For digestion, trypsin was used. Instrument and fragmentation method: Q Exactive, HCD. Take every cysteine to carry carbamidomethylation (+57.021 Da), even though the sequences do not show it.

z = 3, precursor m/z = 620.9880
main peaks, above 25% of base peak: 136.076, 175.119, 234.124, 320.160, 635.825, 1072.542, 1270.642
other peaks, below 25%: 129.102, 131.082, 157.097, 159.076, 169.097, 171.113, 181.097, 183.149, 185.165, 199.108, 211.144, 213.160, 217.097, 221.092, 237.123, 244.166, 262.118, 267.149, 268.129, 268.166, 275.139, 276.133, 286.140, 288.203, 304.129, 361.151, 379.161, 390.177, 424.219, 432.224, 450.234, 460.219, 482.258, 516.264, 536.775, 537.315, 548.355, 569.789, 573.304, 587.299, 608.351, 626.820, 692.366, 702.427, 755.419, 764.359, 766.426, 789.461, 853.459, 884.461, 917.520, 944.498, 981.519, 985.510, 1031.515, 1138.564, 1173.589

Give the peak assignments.
129.102 -> int. GV-CO | 131.082 -> a2 | 136.076 -> imm. Y | 157.097 -> int. GV | 159.076 -> b2 | 171.113 -> int. PT-CO | 175.119 -> y1 | 181.097 -> int. PT-H2O | 183.149 -> int. LP-CO | 185.165 -> int. VL-CO | 199.108 -> int. PT | 211.144 -> int. LP | 213.160 -> int. VL | 221.092 -> int. YG | 268.129 -> int. PTS-H2O | 286.140 -> int. PTS | 304.129 -> b3-H2O | 320.160 -> int. YGV | 361.151 -> b4-H2O | 379.161 -> b4 | 460.219 -> b5-H2O | 536.775 -> y9^2+ | 537.315 -> y4 | 573.304 -> b6-H2O | 587.299 -> y10^2+ | 608.351 -> y5 | 626.820 -> y11-H2O^2+ | 635.825 -> y11^2+ | 692.366 -> y12^2+ | 755.419 -> y6 | 884.461 -> y7 | 985.510 -> y8 | 1072.542 -> y9 | 1173.589 -> y10 | 1270.642 -> y11

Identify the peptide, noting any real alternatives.
  GTYGVLPTSTEFASFKR (confident, 99%)